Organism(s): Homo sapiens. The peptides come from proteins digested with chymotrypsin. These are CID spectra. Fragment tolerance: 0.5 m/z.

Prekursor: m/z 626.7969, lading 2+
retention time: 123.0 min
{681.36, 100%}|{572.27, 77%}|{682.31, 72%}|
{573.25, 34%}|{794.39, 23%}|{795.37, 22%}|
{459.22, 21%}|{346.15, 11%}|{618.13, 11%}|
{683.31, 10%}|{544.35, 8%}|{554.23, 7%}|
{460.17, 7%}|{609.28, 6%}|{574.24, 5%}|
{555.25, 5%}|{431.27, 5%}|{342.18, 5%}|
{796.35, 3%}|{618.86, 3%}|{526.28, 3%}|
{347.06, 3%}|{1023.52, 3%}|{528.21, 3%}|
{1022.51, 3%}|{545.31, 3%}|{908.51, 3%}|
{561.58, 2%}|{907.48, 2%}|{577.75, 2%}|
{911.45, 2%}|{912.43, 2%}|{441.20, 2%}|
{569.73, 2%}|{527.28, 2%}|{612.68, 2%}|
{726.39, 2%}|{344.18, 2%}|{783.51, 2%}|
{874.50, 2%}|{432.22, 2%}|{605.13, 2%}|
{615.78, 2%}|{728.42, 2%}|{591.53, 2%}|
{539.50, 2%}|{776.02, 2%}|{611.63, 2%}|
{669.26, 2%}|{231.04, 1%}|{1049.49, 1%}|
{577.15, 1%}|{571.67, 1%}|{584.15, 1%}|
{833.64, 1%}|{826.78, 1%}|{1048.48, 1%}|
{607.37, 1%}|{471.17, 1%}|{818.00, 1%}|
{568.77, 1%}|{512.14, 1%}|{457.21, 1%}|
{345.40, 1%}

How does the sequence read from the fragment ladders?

Precursor m/z 626.7969 at 2+ works out to 1251.579 Da neutral mass.

Start at 19.018 (water plus a proton) and follow the y series from the C-terminus:
y2 342.18: +323.16 = a mass that would fit C(+57.02) + Y, or H + W
y3 471.17: +128.99 = E
y5 681.36: +210.19 = a mass that would fit L/I + P
y6 794.39: +113.03 = L/I
y7 907.48: +113.09 = L/I
y8 1022.51: +115.03 = D
Going from the last y ion to the whole peptide (MH+): 230.08 = a mass that would fit D + D, or E + T, or M + V

Series: b; read from: N-terminus; start: a proton (1.007):
b(n) 346.15: +345.14 = a gap of unknown composition
b(n) 459.22: +113.07 = L/I
b(n) 572.27: +113.05 = L/I
b(n) 911.45: +339.18 = a gap of unknown composition
b(n) 1048.48: +137.03 = H
Delta (MH+ - H2O - last b): 186.10 = W

Together the steps give <gap 230.08>DLL<gap 210.19>EHW, with each open stretch written as its mass. I and L are not distinguished.

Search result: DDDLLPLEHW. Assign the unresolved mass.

DD accounts for the 230.08 gap (calc. 230.054).
PL accounts for the 210.19 gap (calc. 210.137).
The whole peptide comes to 1251.577 Da, against 1251.579 measured.

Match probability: 0.99
Explained peaks:
* 681.36 = y5
* 572.27 = b5
* 573.25 = b5 isotope
* 794.39 = y6
* 459.22 = b4
* 346.15 = b3
* 618.13 = prec-H2O++
* 544.35 = a5
* 554.23 = b5-H2O
* 460.17 = b4 isotope
* 431.27 = a4
* 342.18 = y2
* 1022.51 = y8
* 907.48 = y7
* 911.45 = b8
* 441.20 = b4-H2O
* 1048.48 = b9
* 471.17 = y3